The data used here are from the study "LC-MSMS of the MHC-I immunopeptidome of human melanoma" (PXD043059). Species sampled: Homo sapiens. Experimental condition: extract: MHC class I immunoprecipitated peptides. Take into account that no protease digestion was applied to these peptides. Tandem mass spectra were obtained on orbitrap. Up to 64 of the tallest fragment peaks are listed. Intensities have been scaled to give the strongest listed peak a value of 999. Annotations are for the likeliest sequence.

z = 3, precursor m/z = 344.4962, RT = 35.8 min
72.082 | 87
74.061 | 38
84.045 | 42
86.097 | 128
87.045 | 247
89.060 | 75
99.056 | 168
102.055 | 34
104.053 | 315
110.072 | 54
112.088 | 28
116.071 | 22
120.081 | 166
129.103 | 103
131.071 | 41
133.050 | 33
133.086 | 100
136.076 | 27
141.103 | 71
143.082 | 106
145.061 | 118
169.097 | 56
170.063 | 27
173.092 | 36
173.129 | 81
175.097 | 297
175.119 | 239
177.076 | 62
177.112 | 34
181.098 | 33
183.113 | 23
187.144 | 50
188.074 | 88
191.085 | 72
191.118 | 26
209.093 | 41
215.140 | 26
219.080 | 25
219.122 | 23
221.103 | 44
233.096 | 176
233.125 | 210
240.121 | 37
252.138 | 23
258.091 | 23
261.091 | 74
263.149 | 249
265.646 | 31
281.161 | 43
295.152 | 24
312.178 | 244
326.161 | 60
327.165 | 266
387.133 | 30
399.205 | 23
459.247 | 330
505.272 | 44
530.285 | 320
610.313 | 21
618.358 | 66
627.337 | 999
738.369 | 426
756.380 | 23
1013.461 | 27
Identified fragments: {"175.119": "y1+", "312.178": "y2+", "459.247": "y3+", "530.285": "y4+", "265.646": "y4++", "627.337": "y5+", "756.380": "y6+", "145.061": "b2+", "295.152": "y2-NH3+", "610.313": "y5-NH3+", "738.369": "y6-H2O+", "258.091": "b3-H2O+", "387.133": "b4-H2O+", "141.103": "internal PA-CO", "169.097": "internal PA", "191.085": "internal SM-CO", "219.080": "internal SM", "233.096": "internal ME-CO", "261.091": "internal ME", "84.045": "immonium E-H2O", "102.055": "immonium E", "104.053": "immonium M", "110.072": "immonium H", "112.088": "immonium R-NH3", "120.081": "immonium F"}
First choice: GSMEPAFHR
Assignment confidence: confident, 99%
Alternatives: none
Molecular formula: C44H66N14O13S
Monoisotopic mass: 1030.4654 Da
Bonds covered: 7 of 8
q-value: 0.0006
Measured neutral mass: 1030.467 Da
Order not shown by the fragments: G1-S2